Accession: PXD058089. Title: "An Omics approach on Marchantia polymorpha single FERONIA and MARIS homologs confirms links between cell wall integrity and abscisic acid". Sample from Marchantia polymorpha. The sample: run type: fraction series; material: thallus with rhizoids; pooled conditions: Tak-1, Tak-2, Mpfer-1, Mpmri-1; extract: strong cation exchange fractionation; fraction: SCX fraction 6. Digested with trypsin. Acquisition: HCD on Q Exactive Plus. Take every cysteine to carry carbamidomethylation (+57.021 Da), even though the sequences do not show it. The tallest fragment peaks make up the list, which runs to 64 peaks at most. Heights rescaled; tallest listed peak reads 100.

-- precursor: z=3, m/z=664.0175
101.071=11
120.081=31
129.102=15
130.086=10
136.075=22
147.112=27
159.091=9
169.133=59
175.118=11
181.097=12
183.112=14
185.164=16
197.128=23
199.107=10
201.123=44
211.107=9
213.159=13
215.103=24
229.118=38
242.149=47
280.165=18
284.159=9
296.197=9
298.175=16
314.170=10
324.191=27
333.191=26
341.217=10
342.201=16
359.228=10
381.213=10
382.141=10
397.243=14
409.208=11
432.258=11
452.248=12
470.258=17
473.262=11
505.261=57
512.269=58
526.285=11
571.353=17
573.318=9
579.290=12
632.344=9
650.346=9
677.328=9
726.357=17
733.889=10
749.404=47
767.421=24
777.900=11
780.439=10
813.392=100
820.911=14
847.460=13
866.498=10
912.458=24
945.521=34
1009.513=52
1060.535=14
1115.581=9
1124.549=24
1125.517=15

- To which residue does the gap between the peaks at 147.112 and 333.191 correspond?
  Difference 186.079, in line with tryptophan (W) (residue mass 186.079).

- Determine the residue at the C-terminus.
  Lysine, symbol K.

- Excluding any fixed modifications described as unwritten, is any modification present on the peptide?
  Yes, list oxidation on M14.

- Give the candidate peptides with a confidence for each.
  EVIQPTVVDPVSFM[Oxidation]VWK
Posterior probability: 99%

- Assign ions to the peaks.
  y1 +K (147.11); y2 +W (333.19); y3 +V (432.26); y4 +M[Oxidation] (579.29); y5 +F (726.36); y6 +S (813.39); y7 +V (912.46); y8 +P (1009.51); y8^2+ (505.26); y9 +D (1124.55); b2 +EV (229.12); b3 +I (342.20); b4 +Q (470.26); b7 +PTV (767.42); b8 +V (866.50); y1-H2O (129.10); y1-NH3 (130.09); y8-CH4SO (945.52); y8-CH4SO^2+ (473.26); y9-CH4SO (1060.54); b2-H2O (211.11); b3-H2O (324.19); b4-H2O (452.25); b6-H2O (650.35); a2 (201.12); int(PV-CO) (169.13); int(PT-H2O) (181.10); int(VI-CO) (185.16); int(PV) (197.13); int(PT) (199.11); int(VI) (213.16); int(VD) (215.10); int(IQ) (242.15); int(PTV-H2O) (280.17); int(PVS) (284.16); int(PTV) (298.18); int(VVD) (314.17); int(VIQ) (341.22); int(SFM[Oxidation]) (382.14); int(PTVV) (397.24); int(PTVVD) (512.27); int(PVSFM[Oxidation]V) (677.33); immonium Q (101.07); immonium F (120.08); immonium W (159.09)